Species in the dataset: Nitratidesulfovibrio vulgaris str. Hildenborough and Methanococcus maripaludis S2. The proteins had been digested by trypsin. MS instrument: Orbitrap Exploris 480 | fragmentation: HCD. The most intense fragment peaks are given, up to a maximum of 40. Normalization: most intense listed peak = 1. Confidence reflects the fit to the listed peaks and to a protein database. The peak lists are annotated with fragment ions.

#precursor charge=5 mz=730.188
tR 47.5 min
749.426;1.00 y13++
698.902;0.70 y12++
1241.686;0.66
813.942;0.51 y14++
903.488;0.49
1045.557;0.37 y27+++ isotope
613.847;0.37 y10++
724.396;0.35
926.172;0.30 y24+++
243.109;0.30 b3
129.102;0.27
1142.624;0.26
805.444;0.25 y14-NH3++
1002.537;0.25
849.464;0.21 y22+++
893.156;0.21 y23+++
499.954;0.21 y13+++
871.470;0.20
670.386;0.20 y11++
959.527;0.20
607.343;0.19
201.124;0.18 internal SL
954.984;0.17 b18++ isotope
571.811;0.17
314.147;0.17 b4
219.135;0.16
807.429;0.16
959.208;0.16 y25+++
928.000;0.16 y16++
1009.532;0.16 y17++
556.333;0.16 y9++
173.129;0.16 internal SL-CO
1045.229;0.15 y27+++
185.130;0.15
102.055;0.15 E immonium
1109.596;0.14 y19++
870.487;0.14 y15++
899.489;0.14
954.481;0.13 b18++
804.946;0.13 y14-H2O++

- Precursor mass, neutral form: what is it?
  Applying (m/z − 1.00728) × 5 yields 3645.904 Da.

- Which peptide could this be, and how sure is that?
  AGNASLEEVVMSLKSLYDIETGIDTEKLHKISR
Assignment confidence: firm, 99%
Competing matches: none close

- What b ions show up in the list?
  b3, b4 and b18.

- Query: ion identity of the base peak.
  It is y13++ at m/z 749.426: the last 13 residues (TGIDTEKLHKISR), charge 2+.